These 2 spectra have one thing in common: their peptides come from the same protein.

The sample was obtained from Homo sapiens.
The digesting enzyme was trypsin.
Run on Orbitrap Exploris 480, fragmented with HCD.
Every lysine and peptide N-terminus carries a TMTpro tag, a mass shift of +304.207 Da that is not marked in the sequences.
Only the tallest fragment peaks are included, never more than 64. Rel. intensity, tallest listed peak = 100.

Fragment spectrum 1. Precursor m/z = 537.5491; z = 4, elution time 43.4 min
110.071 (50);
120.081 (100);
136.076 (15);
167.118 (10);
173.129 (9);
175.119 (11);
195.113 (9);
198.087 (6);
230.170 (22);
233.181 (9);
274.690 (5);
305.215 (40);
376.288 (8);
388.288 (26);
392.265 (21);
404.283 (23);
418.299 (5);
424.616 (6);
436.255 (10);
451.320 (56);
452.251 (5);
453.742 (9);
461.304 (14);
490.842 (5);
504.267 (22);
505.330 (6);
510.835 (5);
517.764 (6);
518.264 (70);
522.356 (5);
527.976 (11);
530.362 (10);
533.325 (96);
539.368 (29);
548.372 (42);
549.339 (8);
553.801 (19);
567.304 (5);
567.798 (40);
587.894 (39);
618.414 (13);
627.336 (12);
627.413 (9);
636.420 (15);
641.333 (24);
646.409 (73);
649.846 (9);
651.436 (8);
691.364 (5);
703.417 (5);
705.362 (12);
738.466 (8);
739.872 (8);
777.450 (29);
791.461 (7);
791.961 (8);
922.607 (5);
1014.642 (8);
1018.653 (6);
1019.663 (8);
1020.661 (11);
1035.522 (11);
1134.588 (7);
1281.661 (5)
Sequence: MRQGEEVFQSLSK
Est. probability: 99%
Explained peaks:
mz,ion
120.081,F immonium
518.264,b6^2+
451.320,y1
305.215,intact tag
567.798,b7^2+
641.333,b8^2+
705.362,b9^2+
1035.522,b6
436.255,b1
453.742,b5^2+
738.466,y4
739.872,b10-H2O^2+
651.436,y3
1134.588,b7
1281.661,b8

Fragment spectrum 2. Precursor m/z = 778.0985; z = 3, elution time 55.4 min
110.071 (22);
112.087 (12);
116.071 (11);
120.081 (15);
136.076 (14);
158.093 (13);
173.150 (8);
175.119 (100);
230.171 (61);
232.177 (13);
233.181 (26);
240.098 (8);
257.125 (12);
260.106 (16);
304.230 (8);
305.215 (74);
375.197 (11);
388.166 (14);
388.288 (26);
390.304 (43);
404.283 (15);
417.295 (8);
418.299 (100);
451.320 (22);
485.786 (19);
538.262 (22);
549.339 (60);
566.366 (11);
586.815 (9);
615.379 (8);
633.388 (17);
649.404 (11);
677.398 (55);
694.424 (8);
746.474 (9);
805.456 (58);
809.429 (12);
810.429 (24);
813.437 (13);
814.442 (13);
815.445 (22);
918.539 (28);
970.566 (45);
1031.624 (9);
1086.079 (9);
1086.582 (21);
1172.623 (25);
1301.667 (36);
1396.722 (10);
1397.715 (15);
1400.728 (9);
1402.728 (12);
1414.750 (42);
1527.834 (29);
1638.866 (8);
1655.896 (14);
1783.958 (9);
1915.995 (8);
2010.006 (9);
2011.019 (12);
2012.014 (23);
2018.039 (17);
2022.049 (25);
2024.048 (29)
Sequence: LMQQLLESDKYAER
Est. probability: 99%
Explained peaks:
mz,ion
175.119,y1
418.299,b1
305.215,intact tag
549.339,b2
805.456,b4
677.398,b3
970.566,y5
390.304,a1
1414.750,y9
1301.667,y8
1527.834,y10
918.539,b5
1172.623,y7
538.262,y4
485.786,y5^2+
260.106,int(MQ)
1397.715,y9-NH3
1655.896,y11
136.076,Y immonium
388.166,int(MQQ)
158.093,y1-NH3
112.087,R-NH3 immonium
257.125,int(QQ)
649.404,a3
375.197,y3
1031.624,b6
586.815,y7^2+
1783.958,y12
1638.866,y11-NH3

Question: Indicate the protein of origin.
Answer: Stalled ribosome sensor GCN1 (GCN1, Q92616).